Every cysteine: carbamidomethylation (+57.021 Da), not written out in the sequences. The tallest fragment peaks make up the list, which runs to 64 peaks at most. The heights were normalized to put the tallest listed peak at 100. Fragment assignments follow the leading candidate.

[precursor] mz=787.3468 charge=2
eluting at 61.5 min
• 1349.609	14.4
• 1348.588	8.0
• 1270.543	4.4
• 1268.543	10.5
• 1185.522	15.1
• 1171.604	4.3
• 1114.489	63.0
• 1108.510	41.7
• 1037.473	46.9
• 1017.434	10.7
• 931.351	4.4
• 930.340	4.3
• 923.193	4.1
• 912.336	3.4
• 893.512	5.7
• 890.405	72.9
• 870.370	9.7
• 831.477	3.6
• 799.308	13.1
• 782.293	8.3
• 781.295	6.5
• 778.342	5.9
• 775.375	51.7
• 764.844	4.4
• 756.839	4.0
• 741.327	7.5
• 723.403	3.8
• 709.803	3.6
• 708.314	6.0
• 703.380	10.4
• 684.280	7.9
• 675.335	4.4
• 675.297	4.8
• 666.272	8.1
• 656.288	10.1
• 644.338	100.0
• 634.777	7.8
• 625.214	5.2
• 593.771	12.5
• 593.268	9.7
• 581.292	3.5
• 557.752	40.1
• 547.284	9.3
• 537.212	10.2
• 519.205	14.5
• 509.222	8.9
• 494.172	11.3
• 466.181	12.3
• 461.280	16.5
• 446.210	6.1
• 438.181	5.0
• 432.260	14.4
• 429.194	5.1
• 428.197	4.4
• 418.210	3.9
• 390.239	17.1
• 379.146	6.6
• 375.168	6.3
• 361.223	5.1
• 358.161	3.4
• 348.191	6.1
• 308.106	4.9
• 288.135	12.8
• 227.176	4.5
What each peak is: y6 644.338, y7 775.375, y8 890.405, y9 1037.473, y10 1108.510, y11 1268.543, y11++ 634.777, y12++ 708.314, b4 466.181, b5 537.212, b6 684.280, b7 799.308, b8 930.340, b3-H2O 288.135, b5-H2O 519.205, b6-H2O 666.272, b7-H2O 781.295, b8-H2O 912.336, a4 438.181, a5 509.222, a6 656.288, precursor-H2O++ 778.342, internal FC 308.106, internal FCA 379.146, internal CAFD 494.172, b8 iso1 931.351
Peptide call: GTFCAFDMTN(-nh3)ASIR
Estimated probability: 0.70

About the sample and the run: The analysed material came from Adineta vaga. Experimental condition: material: whole animal soluble protein extract. Digest: trypsin. Instrument = timsTOF Pro.